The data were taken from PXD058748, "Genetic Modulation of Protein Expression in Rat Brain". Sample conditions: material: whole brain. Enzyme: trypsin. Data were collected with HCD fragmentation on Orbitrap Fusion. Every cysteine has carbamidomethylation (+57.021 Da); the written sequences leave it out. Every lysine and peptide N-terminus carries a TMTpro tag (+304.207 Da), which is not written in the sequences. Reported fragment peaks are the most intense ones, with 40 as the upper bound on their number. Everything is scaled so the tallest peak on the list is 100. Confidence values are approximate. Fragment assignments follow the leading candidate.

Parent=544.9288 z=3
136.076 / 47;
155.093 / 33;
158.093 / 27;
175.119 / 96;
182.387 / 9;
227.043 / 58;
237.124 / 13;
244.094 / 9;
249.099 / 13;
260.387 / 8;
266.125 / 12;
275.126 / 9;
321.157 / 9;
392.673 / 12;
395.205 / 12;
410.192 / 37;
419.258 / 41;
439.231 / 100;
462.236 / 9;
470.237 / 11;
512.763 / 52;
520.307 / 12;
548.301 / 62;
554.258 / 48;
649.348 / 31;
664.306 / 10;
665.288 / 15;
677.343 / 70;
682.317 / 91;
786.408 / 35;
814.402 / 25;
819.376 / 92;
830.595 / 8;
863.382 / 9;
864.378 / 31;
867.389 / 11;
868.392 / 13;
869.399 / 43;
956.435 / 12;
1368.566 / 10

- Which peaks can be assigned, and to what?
  imm. Y 136.076 | y1-NH3 158.093 | y1 175.119 | internal QD 244.094 | internal HQ 266.125 | internal HH 275.126 | y2-NH3 321.157 | y6++ 410.192 | b1 419.258 | y3 439.231 | a2 520.307 | b2 548.301 | y4 554.258 | a3 649.348 | y5-H2O 664.306 | y5-NH3 665.288 | b3 677.343 | y5 682.317 | a4 786.408 | b4 814.402 | y6 819.376 | y7 956.435

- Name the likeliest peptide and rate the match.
  NEEHHQDTYR
Estimated probability: 99%
Runners-up: -

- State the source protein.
  TBC domain-containing protein (Tbc1d22b, A6JJV3), residues 257 to 266.

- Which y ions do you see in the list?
  y1, y3, y4, y5, y6 and y7.

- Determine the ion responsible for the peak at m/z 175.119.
  Peak m/z 175.119 -> y1: the last residue (R), charge 1+.